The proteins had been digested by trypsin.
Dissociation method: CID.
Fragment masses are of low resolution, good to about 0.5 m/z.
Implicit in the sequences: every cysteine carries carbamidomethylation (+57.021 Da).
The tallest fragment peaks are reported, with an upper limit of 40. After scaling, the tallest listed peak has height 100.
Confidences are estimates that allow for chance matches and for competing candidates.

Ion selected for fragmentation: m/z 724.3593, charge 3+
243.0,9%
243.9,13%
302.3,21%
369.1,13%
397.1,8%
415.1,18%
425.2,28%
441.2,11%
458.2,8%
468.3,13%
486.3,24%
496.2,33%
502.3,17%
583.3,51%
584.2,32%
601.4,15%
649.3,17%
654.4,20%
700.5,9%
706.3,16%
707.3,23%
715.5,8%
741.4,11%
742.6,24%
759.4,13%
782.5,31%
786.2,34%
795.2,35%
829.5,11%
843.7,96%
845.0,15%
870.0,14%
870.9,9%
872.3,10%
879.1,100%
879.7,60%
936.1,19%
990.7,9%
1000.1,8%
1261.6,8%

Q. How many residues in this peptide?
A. The peptide is 20 residues long.

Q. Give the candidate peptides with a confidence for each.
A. GDELADSALEIFKQASAYSR
Est. probability: 0.99
Lower-ranked matches: n/a

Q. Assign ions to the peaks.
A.
* 425.2 = y3 +YSR
* 496.2 = y4 +A
* 583.3 = y5 +S
* 654.4 = y6 +A
* 782.5 = y7 +Q
* 707.3 = y12(2+)
* 742.6 = y13(2+) +A
* 786.2 = y14(2+) +S
* 843.7 = y15(2+) +D
* 879.1 = y16(2+) +A
* 1000.1 = y18(2+) +EL
* 302.3 = b3 +GDE
* 415.1 = b4 +L
* 486.3 = b5 +A
* 601.4 = b6 +D
* 872.3 = b9 +SAL
* 1261.6 = b12 +EIF
* 795.2 = b15(2+) +KQA
* 870.0 = y16-H2O(2+)
* 397.1 = b4-H2O
* 468.3 = b5-H2O
* 741.4 = b8-H2O
* 829.5 = b16-H2O(2+)
* 458.2 = a5
* 759.4 = b8 or b14(2+)

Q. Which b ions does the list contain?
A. b3, b4, b5, b6, b9, b12 and b15.

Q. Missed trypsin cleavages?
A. Missed cleavages: 1; C-terminal to K13.